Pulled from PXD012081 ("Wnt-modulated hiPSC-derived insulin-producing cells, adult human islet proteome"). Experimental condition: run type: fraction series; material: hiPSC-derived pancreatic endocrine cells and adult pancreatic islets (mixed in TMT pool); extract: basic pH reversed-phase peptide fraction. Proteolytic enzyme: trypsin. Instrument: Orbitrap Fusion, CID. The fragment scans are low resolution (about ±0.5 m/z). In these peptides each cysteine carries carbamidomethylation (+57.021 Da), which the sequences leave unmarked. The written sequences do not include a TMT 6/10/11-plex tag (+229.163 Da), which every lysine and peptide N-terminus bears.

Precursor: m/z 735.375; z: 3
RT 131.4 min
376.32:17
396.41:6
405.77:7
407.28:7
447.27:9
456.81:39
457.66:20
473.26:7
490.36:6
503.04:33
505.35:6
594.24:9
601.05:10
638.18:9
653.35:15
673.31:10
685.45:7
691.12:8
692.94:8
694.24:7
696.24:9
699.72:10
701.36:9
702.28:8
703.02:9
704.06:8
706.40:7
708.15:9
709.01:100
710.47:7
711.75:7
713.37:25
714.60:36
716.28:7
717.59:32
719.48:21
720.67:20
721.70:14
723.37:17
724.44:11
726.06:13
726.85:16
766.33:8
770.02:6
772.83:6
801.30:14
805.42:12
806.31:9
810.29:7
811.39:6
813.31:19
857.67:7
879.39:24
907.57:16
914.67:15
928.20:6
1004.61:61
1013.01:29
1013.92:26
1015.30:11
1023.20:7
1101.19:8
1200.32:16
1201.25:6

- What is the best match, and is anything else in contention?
    IFYCCQVPPHWAIQR	99%

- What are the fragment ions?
  673.31	y(5)
810.29	y(6)
907.57	y(7)
1004.61	y(8)
503.04	y(8) 2+
696.24	y(11) 2+
490.36	b(2)
653.35	b(3)
813.31	b(4)
601.05	b(7) 2+
766.33	b(10) 2+

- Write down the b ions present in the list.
  b2, b3, b4, b7 and b10.